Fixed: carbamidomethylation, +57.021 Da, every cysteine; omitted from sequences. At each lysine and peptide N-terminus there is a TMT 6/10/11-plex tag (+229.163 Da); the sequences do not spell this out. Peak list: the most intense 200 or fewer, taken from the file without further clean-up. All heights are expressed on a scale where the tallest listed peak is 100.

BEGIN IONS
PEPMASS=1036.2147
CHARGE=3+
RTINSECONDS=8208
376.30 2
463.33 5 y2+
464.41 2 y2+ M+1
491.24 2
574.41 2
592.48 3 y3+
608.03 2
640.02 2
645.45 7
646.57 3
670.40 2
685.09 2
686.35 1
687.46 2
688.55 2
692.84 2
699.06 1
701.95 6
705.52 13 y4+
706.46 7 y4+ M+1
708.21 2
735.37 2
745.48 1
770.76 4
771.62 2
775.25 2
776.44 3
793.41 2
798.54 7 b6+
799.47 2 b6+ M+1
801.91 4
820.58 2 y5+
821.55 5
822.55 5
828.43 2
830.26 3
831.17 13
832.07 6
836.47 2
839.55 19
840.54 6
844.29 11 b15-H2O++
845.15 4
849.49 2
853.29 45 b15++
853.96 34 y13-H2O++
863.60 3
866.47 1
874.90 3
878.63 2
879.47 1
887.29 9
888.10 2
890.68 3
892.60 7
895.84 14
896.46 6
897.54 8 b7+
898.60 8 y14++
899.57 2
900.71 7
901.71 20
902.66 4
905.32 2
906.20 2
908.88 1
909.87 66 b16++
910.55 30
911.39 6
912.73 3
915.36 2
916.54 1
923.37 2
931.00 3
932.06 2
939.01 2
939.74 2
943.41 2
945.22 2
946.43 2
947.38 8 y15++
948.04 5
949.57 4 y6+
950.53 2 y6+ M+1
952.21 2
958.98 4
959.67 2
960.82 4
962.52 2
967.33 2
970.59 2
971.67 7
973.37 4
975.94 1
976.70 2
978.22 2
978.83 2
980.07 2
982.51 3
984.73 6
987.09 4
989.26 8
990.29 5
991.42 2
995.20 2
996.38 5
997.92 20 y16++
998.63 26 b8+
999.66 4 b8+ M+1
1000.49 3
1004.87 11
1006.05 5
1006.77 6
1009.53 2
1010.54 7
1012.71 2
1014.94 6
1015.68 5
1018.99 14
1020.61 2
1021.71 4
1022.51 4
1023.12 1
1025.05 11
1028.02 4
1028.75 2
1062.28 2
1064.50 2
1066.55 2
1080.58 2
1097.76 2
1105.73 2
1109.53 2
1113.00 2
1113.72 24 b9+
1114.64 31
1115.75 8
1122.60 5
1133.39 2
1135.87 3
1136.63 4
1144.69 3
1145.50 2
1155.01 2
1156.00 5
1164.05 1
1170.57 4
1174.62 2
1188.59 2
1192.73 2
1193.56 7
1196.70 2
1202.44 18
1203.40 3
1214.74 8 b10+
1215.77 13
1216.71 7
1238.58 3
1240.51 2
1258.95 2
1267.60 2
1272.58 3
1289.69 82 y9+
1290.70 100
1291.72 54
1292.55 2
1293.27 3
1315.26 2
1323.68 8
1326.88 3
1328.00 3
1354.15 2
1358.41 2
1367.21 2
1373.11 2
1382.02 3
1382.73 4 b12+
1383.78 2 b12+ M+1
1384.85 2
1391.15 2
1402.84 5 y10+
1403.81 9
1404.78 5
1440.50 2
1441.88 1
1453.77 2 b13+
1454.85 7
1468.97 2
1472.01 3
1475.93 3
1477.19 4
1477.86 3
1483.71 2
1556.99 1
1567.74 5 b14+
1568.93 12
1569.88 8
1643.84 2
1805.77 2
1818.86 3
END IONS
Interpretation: VQNGGIVTDTPAANHLPGWEDIESK [confident, 99%]
Error: +2.8 ppm | Bond coverage: 16 of 24 | Organism: Mus musculus | Residues the ladder does not order: V1-I6, P17-W19, S24-K25

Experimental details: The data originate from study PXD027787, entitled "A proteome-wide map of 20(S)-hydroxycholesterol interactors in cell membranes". In terms of species, the sample is from Mus musculus. Recorded for this sample: strain: NIH3T3; material: cell lysate; extract: biotinylated 20(S)-hydroxycholesterol probe pulldown; method: TMT6plex labelling, real-time search. The digestion used trypsin. The spectra were recorded with CID fragmentation. Fragments were measured at unit resolution, so match them within 0.5 m/z.